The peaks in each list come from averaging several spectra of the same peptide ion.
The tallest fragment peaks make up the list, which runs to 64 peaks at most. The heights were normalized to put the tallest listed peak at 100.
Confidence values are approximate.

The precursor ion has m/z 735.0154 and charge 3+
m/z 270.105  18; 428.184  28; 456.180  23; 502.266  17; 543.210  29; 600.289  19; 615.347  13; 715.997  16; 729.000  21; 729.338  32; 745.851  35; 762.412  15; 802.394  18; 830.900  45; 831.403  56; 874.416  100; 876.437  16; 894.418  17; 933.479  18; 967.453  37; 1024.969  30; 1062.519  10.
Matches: {"GPDWSGLYQHEGNFLAQQR": "almost certain, 99%"}
Formula: C98H139N29O30
Calculated mass: 2202.0243 Da
Fragment ions:
m/z 270.105  18 = b3; 428.184  28 = a4; 456.180  23 = b4; 502.266  17 = y4; 543.210  29 = b5; 600.289  19 = y10^2; 615.347  13 = y5; 715.997  16 = y18^3; 729.000  21 = precursor-H2O^3; 729.338  32 = precursor-NH3^3; 745.851  35 = y12^2; 762.412  15 = y6; 802.394  18 = y13^2; 830.900  45 = y14^2; 831.403  56 = y14^2 13C; 874.416  100 = y15^2; 876.437  16 = n/a; 894.418  17 = n/a; 933.479  18 = y8; 967.453  37 = y16^2; 1024.969  30 = y17^2; 1062.519  10 = y9.

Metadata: The biological source of the sample is Zea mays. The fragments were produced by CID.